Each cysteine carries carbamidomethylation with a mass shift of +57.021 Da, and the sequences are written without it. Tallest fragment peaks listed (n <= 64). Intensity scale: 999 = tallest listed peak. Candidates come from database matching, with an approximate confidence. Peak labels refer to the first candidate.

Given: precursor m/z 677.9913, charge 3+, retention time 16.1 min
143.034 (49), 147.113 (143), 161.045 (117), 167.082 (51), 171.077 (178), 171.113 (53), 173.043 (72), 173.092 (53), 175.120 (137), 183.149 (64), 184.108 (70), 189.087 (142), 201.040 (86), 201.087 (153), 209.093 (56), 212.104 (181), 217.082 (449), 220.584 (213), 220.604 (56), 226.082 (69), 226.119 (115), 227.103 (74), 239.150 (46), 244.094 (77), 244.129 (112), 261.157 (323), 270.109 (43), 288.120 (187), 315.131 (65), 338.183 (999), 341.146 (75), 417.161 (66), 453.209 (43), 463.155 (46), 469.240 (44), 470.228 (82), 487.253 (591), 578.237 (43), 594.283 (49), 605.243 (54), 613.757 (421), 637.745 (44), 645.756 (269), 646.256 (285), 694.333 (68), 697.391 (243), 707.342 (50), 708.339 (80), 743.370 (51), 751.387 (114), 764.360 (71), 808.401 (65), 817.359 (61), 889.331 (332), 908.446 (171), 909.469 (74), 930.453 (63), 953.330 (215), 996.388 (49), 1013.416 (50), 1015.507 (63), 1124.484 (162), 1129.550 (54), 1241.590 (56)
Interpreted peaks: no ion series assigned
Plausible peptides: not identified

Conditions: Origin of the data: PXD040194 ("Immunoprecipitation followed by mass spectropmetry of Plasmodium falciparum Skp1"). Organism of origin: Plasmodium falciparum 3D7. The sample was digested using trypsin. Instrument used: Q Exactive HF. Fragmentation used: HCD.